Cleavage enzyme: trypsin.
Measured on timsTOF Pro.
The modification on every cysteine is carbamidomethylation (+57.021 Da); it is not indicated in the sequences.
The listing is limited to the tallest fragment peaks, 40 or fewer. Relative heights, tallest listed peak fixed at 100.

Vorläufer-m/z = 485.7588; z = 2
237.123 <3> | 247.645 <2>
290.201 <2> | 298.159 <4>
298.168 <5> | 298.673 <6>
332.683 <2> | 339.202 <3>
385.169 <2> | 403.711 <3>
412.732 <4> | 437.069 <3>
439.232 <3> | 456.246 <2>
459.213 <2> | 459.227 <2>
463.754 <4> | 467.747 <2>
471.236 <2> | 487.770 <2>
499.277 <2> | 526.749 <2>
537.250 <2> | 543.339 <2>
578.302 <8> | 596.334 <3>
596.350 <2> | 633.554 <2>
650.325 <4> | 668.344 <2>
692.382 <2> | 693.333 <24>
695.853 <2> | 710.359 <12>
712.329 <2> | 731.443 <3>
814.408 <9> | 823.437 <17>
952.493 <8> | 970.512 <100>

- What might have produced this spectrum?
    FLDTYRR - 0.95

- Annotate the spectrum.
  298.168,y4++
403.711,y6-NH3++
459.227,b4-H2O
578.302,y4-NH3
693.333,y5-NH3
710.359,y5
823.437,y6
970.512,precursor

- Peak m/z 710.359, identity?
  The ion observed at m/z 710.359 is y5. It represents the last 5 residues (DTYRR), charge 1+.

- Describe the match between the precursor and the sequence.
  Computed m/z 485.7589, giving -0.2 ppm error.

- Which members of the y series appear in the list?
  y4, y5 and y6.